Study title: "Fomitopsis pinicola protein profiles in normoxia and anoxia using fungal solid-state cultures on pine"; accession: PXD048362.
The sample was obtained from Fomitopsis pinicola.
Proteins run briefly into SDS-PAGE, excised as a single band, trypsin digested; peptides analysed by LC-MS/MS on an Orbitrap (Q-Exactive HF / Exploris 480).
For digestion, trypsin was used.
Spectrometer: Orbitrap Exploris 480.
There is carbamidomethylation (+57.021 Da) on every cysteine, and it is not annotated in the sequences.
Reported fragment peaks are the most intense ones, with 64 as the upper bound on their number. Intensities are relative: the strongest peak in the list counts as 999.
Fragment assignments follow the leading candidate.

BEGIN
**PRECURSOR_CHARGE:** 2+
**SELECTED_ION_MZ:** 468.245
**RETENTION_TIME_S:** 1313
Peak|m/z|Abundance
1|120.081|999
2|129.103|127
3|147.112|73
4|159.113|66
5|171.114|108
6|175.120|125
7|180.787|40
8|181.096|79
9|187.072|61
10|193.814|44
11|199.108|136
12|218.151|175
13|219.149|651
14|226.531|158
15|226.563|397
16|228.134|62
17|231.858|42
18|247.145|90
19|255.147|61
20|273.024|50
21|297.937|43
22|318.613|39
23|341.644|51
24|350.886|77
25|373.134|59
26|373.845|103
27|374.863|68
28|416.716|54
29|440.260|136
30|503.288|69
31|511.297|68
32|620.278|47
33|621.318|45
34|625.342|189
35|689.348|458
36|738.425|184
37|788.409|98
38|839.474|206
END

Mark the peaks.
147.112 [y1 +K]; 218.151 [y2 +A]; 503.288 [y5 +EGV]; 689.348 [y7 +GE]; 788.409 [y8 +V]; 247.145 [b2 +FV]; 129.103 [y1-H2O]; 219.149 [a2]; 171.114 [int. VA]; 187.072 [int. GE]; 228.134 [int. GVA]; 373.134 [int. GEEG]; 120.081 [imm F]

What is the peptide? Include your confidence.
FVGEEGVAK
ID confidence: almost certain, 98%
Apparently also in the isolation window: PTINAPAPR (2+), giving 175.120 [y1]; 199.108 [b2]; 440.260 [y4]; 511.297 [y5]; 625.342 [y6]; 738.425 [y7]; 839.474 [y8]